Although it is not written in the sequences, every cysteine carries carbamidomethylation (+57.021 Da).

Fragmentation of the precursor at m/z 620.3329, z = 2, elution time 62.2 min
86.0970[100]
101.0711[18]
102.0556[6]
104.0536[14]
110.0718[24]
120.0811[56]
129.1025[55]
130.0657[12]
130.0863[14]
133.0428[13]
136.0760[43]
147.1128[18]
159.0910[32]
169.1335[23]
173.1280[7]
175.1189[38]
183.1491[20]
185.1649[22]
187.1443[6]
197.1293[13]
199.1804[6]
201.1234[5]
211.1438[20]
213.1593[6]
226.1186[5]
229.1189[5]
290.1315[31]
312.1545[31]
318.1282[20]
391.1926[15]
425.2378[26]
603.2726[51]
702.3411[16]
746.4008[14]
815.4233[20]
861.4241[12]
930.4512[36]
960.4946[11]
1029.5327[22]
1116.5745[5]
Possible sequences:
- LPVDLVPDSER (firm)
Elemental formula: C54H90N14O19
Calculated mass: 1238.6507 Da
Bonds covered: 7 of 10
From protein: Alpha-2-macroglobulin (DPMN_107739, A0A9D4K7I7)
Organism: Dreissena polymorpha
Observed mass: 1238.651 Da
Specificity: one end was not made by the enzyme
Stretches of unproven order: L1-P2, P7-D8, S9-E10
Peak annotations:
| m/z | ion |
|---|---|
| 86.0970 | immonium L/I |
| 102.0556 | immonium E |
| 169.1335 | PV-CO internal |
| 175.1189 | y1 |
| 183.1491 | a2 |
| 185.1649 | LV-CO internal |
| 197.1293 | PV internal |
| 201.1234 | DL-CO internal |
| 211.1438 | b2 |
| 213.1593 | LV internal |
| 229.1189 | DL internal |
| 312.1545 | PVD internal |
| 391.1926 | y3 |
| 425.2378 | b4 |
| 603.2726 | y5 |
| 702.3411 | y6 |
| 815.4233 | y7 |
| 930.4512 | y8 |

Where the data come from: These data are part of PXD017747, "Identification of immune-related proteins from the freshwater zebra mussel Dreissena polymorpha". The sample is from Dreissena polymorpha. For digestion, trypsin was used. The peptides were measured on Q Exactive HF.